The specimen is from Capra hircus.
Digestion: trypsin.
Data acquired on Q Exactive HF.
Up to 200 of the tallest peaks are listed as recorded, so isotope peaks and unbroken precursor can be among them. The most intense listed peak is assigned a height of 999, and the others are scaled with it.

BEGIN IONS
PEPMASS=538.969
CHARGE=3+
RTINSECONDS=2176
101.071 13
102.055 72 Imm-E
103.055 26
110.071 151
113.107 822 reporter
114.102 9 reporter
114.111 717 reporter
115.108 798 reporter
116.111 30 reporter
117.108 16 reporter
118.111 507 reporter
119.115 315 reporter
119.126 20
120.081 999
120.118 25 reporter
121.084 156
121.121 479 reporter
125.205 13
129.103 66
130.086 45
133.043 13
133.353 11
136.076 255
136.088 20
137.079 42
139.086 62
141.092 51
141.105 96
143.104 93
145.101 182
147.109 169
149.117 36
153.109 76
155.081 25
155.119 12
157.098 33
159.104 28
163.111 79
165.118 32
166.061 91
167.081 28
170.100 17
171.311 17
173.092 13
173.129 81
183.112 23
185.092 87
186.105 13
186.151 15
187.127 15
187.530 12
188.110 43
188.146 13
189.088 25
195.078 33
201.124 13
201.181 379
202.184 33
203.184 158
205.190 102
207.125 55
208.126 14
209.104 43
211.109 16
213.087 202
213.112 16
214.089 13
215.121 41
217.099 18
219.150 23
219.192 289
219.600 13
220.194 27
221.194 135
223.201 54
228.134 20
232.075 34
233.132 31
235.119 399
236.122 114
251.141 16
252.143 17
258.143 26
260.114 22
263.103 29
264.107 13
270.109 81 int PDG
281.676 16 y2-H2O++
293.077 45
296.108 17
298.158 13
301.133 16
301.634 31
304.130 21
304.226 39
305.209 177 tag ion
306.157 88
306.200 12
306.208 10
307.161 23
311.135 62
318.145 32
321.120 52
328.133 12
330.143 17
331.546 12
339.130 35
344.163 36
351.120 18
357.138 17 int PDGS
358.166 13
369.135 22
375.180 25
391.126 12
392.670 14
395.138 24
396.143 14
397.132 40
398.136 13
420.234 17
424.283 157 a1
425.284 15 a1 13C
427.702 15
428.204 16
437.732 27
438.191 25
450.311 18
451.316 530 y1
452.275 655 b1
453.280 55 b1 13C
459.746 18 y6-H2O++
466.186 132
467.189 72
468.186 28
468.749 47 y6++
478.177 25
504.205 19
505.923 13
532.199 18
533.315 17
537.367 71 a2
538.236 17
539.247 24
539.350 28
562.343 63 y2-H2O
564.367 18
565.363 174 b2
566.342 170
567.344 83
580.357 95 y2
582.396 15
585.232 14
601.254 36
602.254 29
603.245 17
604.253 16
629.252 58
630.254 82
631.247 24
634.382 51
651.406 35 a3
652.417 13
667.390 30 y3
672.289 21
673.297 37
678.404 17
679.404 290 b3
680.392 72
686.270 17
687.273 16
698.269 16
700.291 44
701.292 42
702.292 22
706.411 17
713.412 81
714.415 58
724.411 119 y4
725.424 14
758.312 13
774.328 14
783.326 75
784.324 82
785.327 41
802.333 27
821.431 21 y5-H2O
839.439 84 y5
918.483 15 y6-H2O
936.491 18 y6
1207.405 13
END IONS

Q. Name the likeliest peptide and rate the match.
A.
  [iTRAQ8plex]-FLNPDGSEK[iTRAQ8plex] [high]

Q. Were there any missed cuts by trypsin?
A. None were missed.

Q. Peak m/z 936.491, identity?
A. It is y6 at m/z 936.491: the last 6 residues (PDGSEK), charge 1+.

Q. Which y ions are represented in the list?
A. y1, y2, y3, y4, y5 and y6.

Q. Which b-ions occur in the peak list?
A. b1, b2 and b3.